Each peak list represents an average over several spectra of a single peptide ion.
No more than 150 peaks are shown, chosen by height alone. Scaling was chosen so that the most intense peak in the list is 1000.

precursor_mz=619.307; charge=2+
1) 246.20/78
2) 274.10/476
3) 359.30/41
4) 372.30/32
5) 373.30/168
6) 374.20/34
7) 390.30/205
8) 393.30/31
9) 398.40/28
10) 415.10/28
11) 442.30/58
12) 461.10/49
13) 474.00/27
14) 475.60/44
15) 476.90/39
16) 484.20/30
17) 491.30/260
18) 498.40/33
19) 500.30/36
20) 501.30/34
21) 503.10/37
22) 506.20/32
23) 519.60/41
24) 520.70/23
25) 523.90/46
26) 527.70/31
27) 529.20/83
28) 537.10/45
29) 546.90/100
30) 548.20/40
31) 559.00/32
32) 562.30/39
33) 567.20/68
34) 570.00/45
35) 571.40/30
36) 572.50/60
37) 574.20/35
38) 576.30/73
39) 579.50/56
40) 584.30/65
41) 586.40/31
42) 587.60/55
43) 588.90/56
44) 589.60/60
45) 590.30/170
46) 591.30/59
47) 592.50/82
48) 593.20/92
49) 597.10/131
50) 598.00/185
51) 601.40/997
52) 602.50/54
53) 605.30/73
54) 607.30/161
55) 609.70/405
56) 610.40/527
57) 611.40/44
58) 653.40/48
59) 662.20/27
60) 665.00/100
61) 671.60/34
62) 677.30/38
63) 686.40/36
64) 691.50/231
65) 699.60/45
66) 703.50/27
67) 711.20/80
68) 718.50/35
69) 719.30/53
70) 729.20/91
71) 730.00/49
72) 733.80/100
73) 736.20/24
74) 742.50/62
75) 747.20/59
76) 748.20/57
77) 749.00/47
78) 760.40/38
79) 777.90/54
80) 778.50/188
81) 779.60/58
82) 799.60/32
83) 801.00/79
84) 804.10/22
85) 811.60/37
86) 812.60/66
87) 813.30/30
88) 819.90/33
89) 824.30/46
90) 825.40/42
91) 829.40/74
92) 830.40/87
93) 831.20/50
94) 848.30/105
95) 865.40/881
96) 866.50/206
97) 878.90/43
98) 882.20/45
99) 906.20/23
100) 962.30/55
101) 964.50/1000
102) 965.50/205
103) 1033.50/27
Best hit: SWVSSTVTNEK, 0.99
Molecular formula: C53H84N14O20
Theoretical neutral mass: 1236.5986 Da
Explained intensity: 48%
Species: Schizosaccharomyces pombe
Ions assigned: 246.20 a2, 274.10 b2, 373.30 b3, 374.20 b3 isotope, 390.30 y3, 442.30 b4-H2O, 491.30 y4, 529.20 b5-H2O, 590.30 y5, 591.30 y5 isotope, 610.40 precursor-H2O 2+, 691.50 y6, 760.40 y7-H2O, 778.50 y7, 779.60 y7 isotope, 830.40 b8-H2O, 848.30 b8, 865.40 y8, 866.50 y8 isotope, 964.50 y9, 965.50 y9 isotope

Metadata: The sample originates from Schizosaccharomyces pombe. Fragmentation type: CID. Fragments were measured at unit resolution, so match them within 0.5 m/z.